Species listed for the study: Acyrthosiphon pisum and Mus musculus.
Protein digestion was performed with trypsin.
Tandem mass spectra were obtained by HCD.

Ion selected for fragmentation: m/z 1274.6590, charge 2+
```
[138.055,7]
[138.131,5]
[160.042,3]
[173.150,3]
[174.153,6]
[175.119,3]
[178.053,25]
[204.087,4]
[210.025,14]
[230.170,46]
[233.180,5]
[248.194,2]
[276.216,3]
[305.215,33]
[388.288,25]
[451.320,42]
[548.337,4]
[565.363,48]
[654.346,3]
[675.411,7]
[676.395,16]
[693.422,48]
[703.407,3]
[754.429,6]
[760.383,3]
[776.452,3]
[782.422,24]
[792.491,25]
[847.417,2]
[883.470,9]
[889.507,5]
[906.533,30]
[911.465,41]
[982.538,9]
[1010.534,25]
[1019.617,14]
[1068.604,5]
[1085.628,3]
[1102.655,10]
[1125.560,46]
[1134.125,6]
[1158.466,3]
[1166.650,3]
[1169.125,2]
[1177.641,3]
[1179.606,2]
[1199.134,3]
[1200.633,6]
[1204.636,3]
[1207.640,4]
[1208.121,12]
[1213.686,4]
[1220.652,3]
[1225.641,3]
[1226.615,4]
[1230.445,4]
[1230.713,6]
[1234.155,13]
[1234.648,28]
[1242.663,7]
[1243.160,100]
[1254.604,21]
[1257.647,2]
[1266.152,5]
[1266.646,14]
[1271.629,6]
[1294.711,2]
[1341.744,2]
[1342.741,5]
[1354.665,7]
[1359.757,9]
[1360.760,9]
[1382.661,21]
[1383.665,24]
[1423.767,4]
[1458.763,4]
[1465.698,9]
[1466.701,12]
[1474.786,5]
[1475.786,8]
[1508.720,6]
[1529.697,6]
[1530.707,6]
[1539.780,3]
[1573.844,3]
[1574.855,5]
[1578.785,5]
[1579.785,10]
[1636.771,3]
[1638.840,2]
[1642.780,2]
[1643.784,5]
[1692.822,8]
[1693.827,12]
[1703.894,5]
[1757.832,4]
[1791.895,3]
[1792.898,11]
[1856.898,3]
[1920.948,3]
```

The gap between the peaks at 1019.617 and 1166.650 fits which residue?
Observed 147.033, residue mass 147.035, matched to methionine (M) with oxidation.

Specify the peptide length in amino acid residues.
Length: 16 residues.

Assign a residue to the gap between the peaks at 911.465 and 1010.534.
The separation is 99.069, consistent with valine (V) at residue mass 99.068.

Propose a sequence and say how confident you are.
MSMK[TMTpro]EVDEQM[Oxidation]LNVQNK[TMTpro], high, 99%

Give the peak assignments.
intact tag (305.215); y1 (451.320); y2-NH3 (548.337); y2 (565.363); y3-H2O (675.411); y3-NH3 (676.395); y3 (693.422); a4 (754.429); K[TMTpro]EVD internal (776.452); b4 (782.422); y4 (792.491); a5 (883.470); y5-NH3 (889.507); y5 (906.533); b5 (911.465); a6 (982.538); b6 (1010.534); y6 (1019.617); y7-CH4SO (1102.655); b7 (1125.560); y7 (1166.650); y15-NH3 2+ (1200.633); a8 (1226.615); y8-CH4SO (1230.713); prec-CH4SO 2+ (1242.663); b8 (1254.604); prec-NH3 2+ (1266.152); prec-NH3 2+ 13C (1266.646); y8 (1294.711); a9 (1354.665); y9-CH4SO (1359.757); y9-CH4SO 13C (1360.760); b9 (1382.661); b9 13C (1383.665); b10-CH4SO (1465.698); b10-CH4SO 13C (1466.701); y10-CH4SO (1474.786); y10-CH4SO 13C (1475.786); b10 (1529.697); b10 13C (1530.707); y11-CH4SO (1573.844); y11-CH4SO 13C (1574.855); b11-CH4SO (1578.785); b11 (1642.780); b12-CH4SO (1692.822); b12-CH4SO 13C (1693.827); b13-CH4SO (1791.895)

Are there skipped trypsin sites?
Total missed: 1 (after K4).

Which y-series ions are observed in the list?
y1, y2, y3, y4, y5, y6, y7 and y8.

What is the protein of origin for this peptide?
Tubulin beta-4B chain (Tubb4b, P68372, Mus musculus), residues 321 to 336; number of other genes with the same peptide: 4.

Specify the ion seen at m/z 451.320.
The signal at m/z 451.320 is annotated y1: the last residue (K), charge 1+.